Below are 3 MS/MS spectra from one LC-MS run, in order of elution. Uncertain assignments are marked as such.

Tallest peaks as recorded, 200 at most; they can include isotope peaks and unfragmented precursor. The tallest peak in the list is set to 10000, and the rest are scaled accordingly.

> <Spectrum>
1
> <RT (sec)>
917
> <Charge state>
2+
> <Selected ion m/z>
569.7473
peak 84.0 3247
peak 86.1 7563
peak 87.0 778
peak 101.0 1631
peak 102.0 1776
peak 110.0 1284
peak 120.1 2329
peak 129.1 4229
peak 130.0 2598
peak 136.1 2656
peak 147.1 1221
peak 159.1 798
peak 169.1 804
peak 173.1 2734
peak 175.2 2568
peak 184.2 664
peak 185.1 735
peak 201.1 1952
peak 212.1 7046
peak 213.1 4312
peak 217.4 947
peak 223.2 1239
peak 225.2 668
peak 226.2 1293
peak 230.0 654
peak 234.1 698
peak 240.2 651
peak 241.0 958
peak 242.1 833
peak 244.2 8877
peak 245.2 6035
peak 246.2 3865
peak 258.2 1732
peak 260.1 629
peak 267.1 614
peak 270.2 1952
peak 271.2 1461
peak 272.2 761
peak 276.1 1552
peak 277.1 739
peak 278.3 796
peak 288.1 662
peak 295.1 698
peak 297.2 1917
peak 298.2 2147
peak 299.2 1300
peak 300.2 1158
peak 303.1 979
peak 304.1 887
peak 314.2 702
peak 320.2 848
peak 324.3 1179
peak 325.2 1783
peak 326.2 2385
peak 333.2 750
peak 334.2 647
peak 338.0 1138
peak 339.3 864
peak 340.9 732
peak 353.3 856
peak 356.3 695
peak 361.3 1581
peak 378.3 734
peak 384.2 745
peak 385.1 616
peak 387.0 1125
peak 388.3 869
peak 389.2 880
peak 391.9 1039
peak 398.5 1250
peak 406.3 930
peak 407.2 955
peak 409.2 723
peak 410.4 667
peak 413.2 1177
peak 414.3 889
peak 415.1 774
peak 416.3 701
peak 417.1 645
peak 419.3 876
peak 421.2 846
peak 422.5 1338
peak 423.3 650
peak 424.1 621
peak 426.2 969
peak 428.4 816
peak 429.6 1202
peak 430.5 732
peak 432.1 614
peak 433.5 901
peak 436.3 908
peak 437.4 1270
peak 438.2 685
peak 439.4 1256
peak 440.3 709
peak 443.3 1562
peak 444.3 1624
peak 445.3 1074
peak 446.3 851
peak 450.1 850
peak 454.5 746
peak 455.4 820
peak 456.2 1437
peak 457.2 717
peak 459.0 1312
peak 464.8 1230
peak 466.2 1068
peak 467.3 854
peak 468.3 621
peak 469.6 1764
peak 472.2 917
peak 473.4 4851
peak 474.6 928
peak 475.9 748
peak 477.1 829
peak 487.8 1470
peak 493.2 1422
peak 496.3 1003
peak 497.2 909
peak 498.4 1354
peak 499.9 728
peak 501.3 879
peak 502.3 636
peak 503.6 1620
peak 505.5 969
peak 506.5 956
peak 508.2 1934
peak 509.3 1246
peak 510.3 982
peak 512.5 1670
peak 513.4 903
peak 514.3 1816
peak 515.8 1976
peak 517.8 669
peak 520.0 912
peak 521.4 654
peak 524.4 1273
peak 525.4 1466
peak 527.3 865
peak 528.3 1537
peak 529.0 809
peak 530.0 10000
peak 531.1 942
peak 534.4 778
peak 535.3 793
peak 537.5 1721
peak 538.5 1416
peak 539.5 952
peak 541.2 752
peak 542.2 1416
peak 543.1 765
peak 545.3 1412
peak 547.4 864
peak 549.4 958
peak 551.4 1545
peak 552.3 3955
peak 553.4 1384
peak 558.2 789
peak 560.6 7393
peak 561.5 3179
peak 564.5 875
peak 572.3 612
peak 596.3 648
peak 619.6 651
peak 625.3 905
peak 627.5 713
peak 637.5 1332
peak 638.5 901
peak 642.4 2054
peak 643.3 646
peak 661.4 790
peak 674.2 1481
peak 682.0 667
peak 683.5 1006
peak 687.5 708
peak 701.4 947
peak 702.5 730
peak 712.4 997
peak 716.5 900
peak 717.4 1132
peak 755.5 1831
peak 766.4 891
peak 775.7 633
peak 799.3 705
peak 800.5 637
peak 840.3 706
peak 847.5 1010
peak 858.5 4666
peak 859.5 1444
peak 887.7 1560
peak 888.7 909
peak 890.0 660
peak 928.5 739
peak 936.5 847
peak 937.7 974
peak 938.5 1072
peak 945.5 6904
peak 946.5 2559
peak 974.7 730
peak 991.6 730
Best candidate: none found

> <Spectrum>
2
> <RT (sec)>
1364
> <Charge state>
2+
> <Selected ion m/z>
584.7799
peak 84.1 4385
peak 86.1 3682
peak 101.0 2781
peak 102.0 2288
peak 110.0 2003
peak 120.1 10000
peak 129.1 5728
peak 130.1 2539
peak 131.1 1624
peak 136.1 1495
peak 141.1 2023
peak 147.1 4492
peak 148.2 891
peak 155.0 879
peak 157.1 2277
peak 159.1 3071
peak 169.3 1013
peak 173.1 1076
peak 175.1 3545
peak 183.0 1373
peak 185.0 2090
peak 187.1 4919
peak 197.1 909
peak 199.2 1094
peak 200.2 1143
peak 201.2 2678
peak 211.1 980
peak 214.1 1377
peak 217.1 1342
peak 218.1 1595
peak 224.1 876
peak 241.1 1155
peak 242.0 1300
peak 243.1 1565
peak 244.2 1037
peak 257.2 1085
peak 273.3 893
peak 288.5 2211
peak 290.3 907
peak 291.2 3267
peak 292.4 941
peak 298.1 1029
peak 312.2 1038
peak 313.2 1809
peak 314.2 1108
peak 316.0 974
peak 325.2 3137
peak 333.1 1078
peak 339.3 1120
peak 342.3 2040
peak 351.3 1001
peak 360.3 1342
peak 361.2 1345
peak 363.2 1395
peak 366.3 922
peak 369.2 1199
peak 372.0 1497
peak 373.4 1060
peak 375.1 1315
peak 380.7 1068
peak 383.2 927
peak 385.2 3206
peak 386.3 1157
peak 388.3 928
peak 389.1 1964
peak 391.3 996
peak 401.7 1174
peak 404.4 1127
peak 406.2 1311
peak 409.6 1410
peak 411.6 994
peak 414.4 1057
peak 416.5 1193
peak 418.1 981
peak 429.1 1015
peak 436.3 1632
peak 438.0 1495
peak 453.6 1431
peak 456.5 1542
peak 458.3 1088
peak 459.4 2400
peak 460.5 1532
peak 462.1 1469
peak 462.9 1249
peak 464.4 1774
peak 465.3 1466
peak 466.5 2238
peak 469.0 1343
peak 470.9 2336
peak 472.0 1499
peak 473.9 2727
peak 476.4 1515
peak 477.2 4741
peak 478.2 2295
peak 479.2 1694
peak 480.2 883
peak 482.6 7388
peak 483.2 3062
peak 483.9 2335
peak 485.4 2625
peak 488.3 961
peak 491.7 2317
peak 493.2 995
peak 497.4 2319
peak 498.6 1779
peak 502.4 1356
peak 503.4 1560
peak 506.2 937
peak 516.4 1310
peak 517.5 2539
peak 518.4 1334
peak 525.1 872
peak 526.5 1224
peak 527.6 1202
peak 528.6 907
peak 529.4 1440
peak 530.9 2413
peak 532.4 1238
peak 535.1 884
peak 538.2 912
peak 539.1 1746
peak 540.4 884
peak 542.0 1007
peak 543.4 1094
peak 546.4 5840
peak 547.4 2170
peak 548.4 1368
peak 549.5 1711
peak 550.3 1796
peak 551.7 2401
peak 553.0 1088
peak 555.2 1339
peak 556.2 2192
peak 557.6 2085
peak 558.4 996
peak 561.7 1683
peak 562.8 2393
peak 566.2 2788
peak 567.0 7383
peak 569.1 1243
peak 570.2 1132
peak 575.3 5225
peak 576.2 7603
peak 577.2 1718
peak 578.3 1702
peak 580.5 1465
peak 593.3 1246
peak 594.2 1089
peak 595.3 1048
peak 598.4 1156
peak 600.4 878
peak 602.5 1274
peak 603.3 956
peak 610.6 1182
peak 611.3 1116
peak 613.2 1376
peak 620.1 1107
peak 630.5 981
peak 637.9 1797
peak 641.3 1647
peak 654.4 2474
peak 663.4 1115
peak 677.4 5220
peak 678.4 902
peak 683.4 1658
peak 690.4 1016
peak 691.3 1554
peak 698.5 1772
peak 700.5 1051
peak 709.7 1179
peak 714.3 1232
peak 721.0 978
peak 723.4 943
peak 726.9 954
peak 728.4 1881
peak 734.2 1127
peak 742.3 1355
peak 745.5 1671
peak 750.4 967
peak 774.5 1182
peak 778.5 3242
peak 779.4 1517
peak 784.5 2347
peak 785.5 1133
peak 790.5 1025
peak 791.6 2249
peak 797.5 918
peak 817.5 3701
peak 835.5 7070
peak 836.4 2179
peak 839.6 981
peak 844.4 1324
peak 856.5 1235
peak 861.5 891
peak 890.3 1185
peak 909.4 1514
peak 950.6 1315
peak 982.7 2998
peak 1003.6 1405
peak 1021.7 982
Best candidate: GEFGTTVADSGK (confidence 95%)
Modifications: none
Monoisotopic mass: 1167.5408 Da
Ions assigned:
* 147.1 = y1
* 291.2 = y3
* 406.2 = y4
* 477.2 = y5
* 677.4 = y7
* 778.5 = y8
* 835.5 = y9
* 187.1 = b2
* 391.3 = b4
* 593.3 = b6
* 129.1 = y1-H2O
* 159.1 = a2
* 363.2 = a4
* 120.1 = F immonium
* 678.4 = y7 iso1
* 779.4 = y8 iso1
* 836.4 = y9 iso1

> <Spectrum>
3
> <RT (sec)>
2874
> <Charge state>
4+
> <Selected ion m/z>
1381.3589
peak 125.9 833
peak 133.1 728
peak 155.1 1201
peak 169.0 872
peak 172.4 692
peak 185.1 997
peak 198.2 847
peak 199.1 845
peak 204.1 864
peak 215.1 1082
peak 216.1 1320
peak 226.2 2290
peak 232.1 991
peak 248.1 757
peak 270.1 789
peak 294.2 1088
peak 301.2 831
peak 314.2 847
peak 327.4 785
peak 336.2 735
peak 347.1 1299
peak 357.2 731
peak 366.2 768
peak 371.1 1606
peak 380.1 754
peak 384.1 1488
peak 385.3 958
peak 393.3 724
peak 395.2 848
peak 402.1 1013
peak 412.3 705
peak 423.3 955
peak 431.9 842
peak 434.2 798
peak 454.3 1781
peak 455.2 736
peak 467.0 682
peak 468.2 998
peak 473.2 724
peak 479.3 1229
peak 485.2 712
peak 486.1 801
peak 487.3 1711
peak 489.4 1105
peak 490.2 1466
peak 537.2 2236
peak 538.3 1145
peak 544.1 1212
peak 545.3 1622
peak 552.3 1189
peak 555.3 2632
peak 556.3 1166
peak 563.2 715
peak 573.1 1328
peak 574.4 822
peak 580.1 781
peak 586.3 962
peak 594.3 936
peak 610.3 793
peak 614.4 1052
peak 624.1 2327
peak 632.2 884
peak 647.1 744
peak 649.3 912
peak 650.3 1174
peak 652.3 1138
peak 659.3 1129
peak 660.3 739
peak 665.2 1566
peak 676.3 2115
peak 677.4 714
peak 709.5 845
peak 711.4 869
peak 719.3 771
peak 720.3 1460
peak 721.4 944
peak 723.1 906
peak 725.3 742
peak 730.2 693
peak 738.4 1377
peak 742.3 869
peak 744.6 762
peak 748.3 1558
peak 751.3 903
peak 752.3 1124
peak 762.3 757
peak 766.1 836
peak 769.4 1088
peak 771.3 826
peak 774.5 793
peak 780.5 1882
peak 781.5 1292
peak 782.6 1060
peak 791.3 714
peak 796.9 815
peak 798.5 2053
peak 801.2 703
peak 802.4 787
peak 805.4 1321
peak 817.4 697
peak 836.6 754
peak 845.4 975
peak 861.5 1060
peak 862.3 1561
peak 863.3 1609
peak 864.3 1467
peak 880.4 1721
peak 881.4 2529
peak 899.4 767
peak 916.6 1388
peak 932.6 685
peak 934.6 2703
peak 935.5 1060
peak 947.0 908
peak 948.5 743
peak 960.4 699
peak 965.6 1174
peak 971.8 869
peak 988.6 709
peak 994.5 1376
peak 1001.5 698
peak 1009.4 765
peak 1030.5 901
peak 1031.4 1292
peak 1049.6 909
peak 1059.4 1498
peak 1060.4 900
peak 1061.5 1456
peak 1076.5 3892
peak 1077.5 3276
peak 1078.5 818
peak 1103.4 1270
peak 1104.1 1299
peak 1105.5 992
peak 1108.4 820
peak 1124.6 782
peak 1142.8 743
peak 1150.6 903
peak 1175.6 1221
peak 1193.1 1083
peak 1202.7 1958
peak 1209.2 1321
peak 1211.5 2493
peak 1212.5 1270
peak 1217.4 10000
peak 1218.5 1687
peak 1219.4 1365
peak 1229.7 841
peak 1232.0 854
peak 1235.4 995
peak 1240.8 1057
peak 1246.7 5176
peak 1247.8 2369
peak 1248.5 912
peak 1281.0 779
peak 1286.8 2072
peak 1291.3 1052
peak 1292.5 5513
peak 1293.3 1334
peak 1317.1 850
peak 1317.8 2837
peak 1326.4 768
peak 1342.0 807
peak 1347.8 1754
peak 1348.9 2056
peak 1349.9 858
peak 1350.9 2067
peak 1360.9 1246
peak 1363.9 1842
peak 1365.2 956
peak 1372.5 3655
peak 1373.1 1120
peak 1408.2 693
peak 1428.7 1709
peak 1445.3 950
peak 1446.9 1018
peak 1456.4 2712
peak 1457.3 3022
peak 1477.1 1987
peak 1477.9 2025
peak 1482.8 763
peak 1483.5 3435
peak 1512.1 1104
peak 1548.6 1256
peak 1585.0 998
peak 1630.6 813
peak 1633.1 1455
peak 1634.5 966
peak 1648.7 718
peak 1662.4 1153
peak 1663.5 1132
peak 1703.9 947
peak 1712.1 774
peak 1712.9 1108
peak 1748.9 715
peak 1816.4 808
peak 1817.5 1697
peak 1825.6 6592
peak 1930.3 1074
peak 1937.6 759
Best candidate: no reliable match

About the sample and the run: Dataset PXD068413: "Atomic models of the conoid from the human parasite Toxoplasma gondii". The sample was sourced from Toxoplasma gondii. Protease for the digest: trypsin. The spectra were recorded on Orbitrap Eclipse. Low-resolution MS/MS; allow 0.5 m/z on fragment masses.